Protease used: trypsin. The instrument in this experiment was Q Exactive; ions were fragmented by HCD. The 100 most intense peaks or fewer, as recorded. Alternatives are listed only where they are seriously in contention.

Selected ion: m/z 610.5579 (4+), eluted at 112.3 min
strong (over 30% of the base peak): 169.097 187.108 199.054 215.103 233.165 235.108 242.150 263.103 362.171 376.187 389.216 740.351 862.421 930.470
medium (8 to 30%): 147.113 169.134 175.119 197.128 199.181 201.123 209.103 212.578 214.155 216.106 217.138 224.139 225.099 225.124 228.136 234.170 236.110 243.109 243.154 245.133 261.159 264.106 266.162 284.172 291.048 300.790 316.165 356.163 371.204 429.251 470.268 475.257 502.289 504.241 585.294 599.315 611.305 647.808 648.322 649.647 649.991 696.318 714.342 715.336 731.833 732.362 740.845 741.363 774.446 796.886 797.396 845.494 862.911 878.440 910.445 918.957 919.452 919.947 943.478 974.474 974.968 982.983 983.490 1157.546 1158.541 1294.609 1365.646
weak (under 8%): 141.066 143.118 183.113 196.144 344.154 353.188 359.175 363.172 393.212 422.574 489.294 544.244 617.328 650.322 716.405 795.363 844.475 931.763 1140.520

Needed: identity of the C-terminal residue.
Lysine [K].

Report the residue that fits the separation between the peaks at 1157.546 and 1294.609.
The gap is 137.063, which matches histidine (H), residue mass 137.059.

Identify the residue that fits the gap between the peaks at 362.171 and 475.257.
The gap comes to 113.086. The residue that fits is leucine or isoleucine (L/I), residue mass 113.084.

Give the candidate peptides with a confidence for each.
{"VDFLQLMLNAHNNSKDEVSHK": "99%"}

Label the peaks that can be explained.
b2+ at 215.103, a2+ at 187.108, b3+ at 362.171, FLQ internal at 389.216, DFL internal at 376.187, y13++ at 740.351, y15++ at 862.421, y1+ at 147.113, y16++ isotope at 919.452, y3+ at 371.204, y2+ at 284.172, y16++ at 918.957, y5+ at 599.315, y6+ at 714.342, y14++ at 796.886, y10+ at 1157.546, y16-NH3++ at 910.445, DFLQ internal at 504.241, y2-H2O+ at 266.162, y11+ at 1294.609, y4+ at 470.268, y11++ at 647.808, y17-NH3++ isotope at 974.968, y17-NH3++ at 974.474, y17++ isotope at 983.490, b2+ isotope at 216.106, y13-NH3++ at 731.833, y12+ at 1365.646, y10+ isotope at 1158.541, y16++ 2nd isotope at 919.947, y6-H2O+ at 696.318, b5-H2O+ at 585.294, b4+ at 475.257, y17++ at 982.983, y10-NH3+ at 1140.520, b3+ isotope at 363.172, b3-H2O+ at 344.154, y3-H2O+ at 353.188, MLN internal at 359.175, b6+ at 716.405